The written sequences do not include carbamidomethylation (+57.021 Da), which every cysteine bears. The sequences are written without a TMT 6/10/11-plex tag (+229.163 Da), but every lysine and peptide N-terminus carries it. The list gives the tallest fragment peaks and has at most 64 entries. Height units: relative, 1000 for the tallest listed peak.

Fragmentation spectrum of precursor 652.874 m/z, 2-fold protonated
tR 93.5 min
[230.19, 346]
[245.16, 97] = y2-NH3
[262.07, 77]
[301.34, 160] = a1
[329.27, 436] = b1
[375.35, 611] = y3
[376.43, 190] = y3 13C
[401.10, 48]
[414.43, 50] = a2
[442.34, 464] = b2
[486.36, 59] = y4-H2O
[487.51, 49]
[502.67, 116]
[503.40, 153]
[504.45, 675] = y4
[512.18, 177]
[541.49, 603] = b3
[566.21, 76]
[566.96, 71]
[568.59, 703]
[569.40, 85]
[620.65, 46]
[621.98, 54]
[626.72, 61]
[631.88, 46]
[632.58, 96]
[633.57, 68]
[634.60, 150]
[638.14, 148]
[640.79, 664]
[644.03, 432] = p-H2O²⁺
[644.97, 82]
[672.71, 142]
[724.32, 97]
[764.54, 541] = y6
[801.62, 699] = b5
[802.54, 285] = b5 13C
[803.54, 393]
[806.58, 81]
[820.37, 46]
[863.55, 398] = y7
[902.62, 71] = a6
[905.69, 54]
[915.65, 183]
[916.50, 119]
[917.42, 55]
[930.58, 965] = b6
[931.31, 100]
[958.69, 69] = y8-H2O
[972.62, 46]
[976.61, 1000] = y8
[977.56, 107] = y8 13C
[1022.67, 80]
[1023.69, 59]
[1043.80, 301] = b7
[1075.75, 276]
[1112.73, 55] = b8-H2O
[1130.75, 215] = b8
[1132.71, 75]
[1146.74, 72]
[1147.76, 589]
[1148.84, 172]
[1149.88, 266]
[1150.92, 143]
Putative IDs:
1. VLVMEEISR	99%
Elemental formula: C54[13C]4H102N13[15N]O17S; Monoisotopic mass: 1303.7373 Da; Matched intensity: 57%; Bond coverage: 7 of 8; From protein: Isovaleryl-CoA dehydrogenase, mitochondrial (Ivd, Q9JHI5); Protein positions: 110-118; Protein's organism: Mus musculus; Observed mass: 1303.733 Da; Order not shown by the fragments: M4-E5

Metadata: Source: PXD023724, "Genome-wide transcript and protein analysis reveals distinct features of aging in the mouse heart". The sample was taken from Mus musculus. The sample: strain: Diversity Outbred; material: heart; mixed in run: 10 mice of ages 6, 12 and 18 months, both sexes. The sample was digested using trypsin. These are CID spectra acquired on Orbitrap Fusion. MS2 resolution: low (0.5 m/z tolerance).